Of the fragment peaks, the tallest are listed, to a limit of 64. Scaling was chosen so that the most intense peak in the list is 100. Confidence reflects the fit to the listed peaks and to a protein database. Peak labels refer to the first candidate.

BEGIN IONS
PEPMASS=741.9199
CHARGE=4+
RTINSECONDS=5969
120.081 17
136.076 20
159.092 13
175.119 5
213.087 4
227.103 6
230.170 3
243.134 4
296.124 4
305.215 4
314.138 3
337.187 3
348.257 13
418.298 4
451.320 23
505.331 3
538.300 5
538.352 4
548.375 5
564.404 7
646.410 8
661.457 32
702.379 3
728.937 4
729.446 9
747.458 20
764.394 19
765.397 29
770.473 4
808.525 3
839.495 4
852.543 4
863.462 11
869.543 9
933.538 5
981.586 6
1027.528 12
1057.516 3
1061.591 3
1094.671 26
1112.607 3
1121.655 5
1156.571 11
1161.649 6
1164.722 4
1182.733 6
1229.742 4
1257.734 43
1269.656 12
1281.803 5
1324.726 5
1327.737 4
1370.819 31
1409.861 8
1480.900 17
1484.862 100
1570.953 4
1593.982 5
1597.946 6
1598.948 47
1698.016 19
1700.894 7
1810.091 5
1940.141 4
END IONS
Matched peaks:
b7 1484.862
b5 1257.734
b6 1370.819
b4 1094.671
immonium Y 136.076
y6 764.394
y7 863.462
b3 981.586
b8 1597.946
b10 1810.091
y4 538.300
y1 175.119
a5 1229.742
b2 852.543
whole tag 305.215
Suggested sequence: (+304.21)-K(+304.21)DELYLNLVLEYVPETVYR
Confidence in the match: high, 99%
Modifications: a TMTpro tag on the N-terminus and a TMTpro tag on K1
Formula: C126[13C]14H220N26[15N]4O39
Calculated mass: 2963.6505 Da
Explained intensity: 40%
Cleavages seen: 12 of 18
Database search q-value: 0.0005
From protein: Glycogen synthase kinase-3 alpha (Gsk3a, P18265)
Taxon: Rattus norvegicus
Observed mass: 2963.650 Da
Likely interfering peptide: (+304.21)-LEVTWQTPSTWPDPESFPLK(+304.21), charge 4, m/z 742.40; its peaks: y1 451.320, y2 564.404, b3 646.410, y3 661.457, b4 747.458, y4 808.525, b5 933.538, b6 1061.591, y7 1121.655

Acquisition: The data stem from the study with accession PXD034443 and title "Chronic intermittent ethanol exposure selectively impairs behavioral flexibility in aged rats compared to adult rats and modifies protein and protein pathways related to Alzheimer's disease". The sample was prepared from Rattus norvegicus. Conditions of this sample: material: hippocampus; time: aged (70 weeks old at start); tmt mix: ethanol gavage and water gavage rats; fraction: 7. Digested with trypsin. These spectra were measured on Q Exactive HF.